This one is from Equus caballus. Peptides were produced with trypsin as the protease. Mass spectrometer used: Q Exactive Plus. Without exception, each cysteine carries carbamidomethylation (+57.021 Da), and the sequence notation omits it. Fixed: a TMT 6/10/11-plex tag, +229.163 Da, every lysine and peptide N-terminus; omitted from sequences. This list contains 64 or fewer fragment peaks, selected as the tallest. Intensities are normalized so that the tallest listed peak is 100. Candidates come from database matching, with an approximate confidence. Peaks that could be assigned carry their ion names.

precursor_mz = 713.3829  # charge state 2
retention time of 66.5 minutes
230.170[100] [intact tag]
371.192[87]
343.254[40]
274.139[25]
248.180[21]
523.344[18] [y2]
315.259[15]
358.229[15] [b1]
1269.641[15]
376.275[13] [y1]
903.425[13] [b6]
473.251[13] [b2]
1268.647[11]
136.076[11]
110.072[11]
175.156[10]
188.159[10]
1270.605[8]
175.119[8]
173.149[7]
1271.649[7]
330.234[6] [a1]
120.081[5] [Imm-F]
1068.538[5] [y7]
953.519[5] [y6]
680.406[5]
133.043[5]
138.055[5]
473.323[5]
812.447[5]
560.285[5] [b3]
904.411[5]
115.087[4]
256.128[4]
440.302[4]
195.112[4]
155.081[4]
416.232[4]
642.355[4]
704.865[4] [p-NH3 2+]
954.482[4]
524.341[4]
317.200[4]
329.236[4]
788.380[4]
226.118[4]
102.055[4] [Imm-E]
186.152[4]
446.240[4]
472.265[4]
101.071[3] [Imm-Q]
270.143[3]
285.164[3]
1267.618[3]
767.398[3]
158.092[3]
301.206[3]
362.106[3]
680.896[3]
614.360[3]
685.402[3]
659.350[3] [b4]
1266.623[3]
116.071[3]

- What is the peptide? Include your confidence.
  1. QDSVEDFK (0.99)

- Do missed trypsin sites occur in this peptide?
  The peptide contains none.